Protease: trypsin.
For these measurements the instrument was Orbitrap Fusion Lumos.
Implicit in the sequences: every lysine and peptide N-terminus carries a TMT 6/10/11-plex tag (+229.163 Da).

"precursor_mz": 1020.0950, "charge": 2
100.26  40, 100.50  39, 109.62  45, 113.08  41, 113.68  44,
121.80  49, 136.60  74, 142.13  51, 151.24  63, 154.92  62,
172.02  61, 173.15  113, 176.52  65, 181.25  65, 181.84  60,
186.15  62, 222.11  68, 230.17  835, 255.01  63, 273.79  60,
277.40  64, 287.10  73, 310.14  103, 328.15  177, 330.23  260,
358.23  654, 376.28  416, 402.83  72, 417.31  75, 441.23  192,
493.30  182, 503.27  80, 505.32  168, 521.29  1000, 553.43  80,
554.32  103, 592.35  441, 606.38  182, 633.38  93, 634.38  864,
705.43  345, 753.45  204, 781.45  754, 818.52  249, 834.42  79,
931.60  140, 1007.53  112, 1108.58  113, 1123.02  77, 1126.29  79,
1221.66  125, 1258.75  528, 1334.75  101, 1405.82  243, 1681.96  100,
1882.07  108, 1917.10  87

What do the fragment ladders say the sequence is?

Precursor neutral mass is 2038.175 Da (m/z 1020.0950, charge state 2+).

In the y series, reading runs from the C-terminus and begins at water plus a proton (19.018):
y1 376.28: +357.26 = K(+229.16)
y2 505.32: +129.04 = E
y3 592.35: +87.03 = S
y4 705.43: +113.08 = L/I
y5 818.52: +113.09 = L/I
y6 931.60: +113.08 = L/I
y? 1258.75: +327.15 = residues not identified by this step
y? 1405.82: +147.07 = F
y? 1681.96: +276.14 = a gap that may be L/I + Y (this step gives no order)
The last y ion falls 357.22 short of MH+, which corresponds to Q with the terminal +229.16

The b ions, taken from the N-terminus, build up from a proton (1.007):
b1 358.23: +357.22 = Q with the terminal +229.16
b2 521.29: +163.06 = Y
b3 634.38: +113.09 = L/I
b4 781.45: +147.07 = F
b6 1007.53: +226.08 = a gap that may be E + P (this step gives no order)
b7 1108.58: +101.05 = T
b8 1221.66: +113.08 = L/I
b9 1334.75: +113.09 = L/I

Partial sequence: QYLF[gap 226.08]TLLLSEK. L stands for leucine or isoleucine, which have the same mass.

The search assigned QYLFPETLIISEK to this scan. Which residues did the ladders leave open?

PE accounts for the 226.08 gap (calc. 226.095).
The whole peptide comes to 2038.176 Da, against 2038.175 measured.

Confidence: 0.99
Ion assignments:
mz,ion
230.17,intact tag
310.14,PET-H2O internal
328.15,PET internal
330.23,a1
358.23,b1
376.28,y1
441.23,PETL internal
493.30,a2
505.32,y2
521.29,b2
554.32,PETLI internal
592.35,y3
606.38,a3
634.38,b3
705.43,y4
753.45,a4
781.45,b4
818.52,y5
931.60,y6
1007.53,b6
1108.58,b7
1221.66,b8
1258.75,y9
1334.75,b9
1405.82,y10
1681.96,y12